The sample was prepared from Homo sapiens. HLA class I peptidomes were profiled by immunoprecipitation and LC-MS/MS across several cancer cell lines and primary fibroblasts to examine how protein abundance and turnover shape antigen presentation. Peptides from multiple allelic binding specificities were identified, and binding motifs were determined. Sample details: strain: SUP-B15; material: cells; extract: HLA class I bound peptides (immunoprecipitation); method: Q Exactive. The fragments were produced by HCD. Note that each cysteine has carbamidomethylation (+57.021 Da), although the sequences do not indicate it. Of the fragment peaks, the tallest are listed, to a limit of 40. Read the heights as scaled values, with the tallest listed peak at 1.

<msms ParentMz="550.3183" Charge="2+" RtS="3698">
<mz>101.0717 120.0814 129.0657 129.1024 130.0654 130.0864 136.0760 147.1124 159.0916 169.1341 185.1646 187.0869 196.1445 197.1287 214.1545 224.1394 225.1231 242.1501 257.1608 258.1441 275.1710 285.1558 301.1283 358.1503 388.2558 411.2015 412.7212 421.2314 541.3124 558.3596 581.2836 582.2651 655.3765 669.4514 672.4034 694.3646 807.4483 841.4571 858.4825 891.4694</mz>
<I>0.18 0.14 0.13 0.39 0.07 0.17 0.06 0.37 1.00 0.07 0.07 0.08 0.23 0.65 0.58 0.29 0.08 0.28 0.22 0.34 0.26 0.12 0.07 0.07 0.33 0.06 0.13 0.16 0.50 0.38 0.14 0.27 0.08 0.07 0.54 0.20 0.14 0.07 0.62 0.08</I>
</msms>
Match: QLWNGLLQK 99%
Chemical formula: C51H82N14O13 | Calculated mass: 1098.6186 Da | Matched intensity: 82% | Protein: Kinetochore-associated protein 1 (KNTC1, P50748) | Protein positions: 1977-1985 | Taxon: Homo sapiens | Stretches of unproven order: Q1-L2, G5-L6
Assignments:
159.0916	imm W
858.4825	y_7
214.1545	a_2
672.4034	y_6
541.3124	precursor-H2O^2
129.1024	y_1-H2O
558.3596	y_5
147.1124	y_1
258.1441	y_2-NH3
388.2558	y_3
224.1394	b_2-H2O
242.1501	b_2
582.2651	b_5-NH3
275.1710	y_2
257.1608	y_2-H2O
694.3646	b_6-H2O
101.0717	a_1
130.0864	y_1-NH3
421.2314	y_7-NH3^2
807.4483	b_7-H2O
581.2836	b_5-H2O
285.1558	internal-NGL
655.3765	y_6-NH3
225.1231	b_2-NH3
841.4571	y_7-NH3
358.1503	internal-WNG
301.1283	internal-WN
411.2015	b_3-NH3